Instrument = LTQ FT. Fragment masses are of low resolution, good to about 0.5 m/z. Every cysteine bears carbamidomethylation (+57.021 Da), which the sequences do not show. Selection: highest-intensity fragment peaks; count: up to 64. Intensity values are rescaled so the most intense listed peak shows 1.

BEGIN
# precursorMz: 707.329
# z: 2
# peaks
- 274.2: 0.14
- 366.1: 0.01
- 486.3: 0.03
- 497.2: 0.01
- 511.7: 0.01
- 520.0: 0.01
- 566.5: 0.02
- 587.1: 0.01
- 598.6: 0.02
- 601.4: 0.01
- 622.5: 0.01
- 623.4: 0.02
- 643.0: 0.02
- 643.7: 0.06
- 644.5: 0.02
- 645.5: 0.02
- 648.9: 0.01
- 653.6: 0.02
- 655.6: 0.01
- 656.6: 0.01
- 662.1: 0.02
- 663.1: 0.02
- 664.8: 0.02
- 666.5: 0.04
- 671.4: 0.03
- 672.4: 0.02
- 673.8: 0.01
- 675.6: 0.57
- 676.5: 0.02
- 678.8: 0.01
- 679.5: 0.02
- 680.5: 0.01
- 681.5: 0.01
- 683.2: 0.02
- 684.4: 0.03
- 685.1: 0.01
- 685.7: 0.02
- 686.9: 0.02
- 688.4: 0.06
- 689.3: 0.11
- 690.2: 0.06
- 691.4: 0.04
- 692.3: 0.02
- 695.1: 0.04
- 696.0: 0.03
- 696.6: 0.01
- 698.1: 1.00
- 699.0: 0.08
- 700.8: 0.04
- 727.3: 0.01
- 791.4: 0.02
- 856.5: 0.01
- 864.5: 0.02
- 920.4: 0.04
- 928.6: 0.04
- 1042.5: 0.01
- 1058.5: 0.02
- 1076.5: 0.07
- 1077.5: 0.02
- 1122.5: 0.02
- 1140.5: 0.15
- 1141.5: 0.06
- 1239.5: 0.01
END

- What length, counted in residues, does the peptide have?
  12 residues in total.

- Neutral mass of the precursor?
  Subtract 1.00728 from the m/z and multiply the result by 2: 1412.643 Da.

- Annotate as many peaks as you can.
  - y2 +VR, 274.2
- y4 +PD, 486.3
- y8, 920.4
- b8, 928.6
- b10 +PD, 1140.5
- prec-18^2+, 698.1
- b10 isotope, 1141.5

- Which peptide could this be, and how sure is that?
  FAMK[Oxidation]EM[Oxidation]GTPDVR (confidence 98%)

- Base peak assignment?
  m/z 698.1 is due to prec-18^2+, that is, the whole peptide after loss of water.

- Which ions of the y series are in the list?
  y2, y4 and y8.